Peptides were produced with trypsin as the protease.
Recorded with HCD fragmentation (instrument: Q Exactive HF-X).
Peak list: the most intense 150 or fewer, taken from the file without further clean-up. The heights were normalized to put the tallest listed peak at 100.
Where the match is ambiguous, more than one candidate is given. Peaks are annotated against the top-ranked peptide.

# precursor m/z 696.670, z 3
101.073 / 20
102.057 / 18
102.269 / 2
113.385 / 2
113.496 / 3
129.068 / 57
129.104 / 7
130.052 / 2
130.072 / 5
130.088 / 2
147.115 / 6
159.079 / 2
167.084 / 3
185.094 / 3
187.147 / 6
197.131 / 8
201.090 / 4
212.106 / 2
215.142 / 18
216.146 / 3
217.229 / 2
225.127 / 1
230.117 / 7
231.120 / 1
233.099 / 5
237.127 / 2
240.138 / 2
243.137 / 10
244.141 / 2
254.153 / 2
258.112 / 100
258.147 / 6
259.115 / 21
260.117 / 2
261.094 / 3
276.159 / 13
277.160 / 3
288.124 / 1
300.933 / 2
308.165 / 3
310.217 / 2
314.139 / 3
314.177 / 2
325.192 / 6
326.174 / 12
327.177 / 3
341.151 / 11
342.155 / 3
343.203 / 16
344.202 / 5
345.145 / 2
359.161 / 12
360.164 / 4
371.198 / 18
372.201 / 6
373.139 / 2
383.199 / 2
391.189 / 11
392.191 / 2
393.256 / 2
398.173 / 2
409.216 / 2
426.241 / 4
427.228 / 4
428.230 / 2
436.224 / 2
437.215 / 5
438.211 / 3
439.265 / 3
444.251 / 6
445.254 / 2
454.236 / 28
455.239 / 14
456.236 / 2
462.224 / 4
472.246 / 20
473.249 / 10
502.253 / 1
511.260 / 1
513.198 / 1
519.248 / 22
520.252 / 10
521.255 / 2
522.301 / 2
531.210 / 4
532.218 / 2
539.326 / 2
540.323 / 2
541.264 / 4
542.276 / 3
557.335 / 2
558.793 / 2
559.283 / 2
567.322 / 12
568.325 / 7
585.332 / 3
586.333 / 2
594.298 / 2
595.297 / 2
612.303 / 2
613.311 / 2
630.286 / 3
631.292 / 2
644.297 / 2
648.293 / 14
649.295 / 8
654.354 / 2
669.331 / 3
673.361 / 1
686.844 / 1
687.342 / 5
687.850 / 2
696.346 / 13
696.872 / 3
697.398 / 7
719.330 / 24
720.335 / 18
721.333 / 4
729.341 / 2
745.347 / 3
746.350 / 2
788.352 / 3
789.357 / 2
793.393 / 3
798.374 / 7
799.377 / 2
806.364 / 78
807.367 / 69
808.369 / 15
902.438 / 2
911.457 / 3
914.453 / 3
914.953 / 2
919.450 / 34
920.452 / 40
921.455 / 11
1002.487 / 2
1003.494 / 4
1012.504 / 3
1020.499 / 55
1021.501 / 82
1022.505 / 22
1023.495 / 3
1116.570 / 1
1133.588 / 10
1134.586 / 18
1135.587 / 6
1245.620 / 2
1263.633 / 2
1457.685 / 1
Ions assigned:
147.115	y1
669.331	y6
798.374	y7
911.457	y8
456.236	y8++
1012.504	y9
1457.685	y13
729.341	y13++
793.393	y14++
914.453	y16++
261.094	b2
129.104	y1-H2O
130.088	y1-NH3
102.057	a1
233.099	a2
799.377	y7 isotope
914.953	y16++ isotope
Possible peptides:
#1 EMLEKPNSM[Oxidation]TLENYSSAK, 0.90
PTMs: oxidation on M9; Matched intensity: 6%; Backbone bonds with an ion: 8 of 17; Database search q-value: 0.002; Protein match: DNA-directed RNA polymerase subunit omega (rpoZ, A0A291KIU7); Protein positions: 30-47; Organism: Brochothrix thermosphacta; Residues whose order the peaks leave open: E1-M2, L3-E4, P6-M9, N13-A17
Another precursor seems to contribute: GAEITISAEGADEK, 2+, precursor 695.85. Ions: b2 129.068, b3 258.112, y2 276.159, b4 371.198, y3 391.189, y4 462.224, b5 472.246, y5 519.248, b6 585.332, y6 648.293, y7 719.330, y8 806.364, y9 919.450, y10 1020.499, y11 1133.588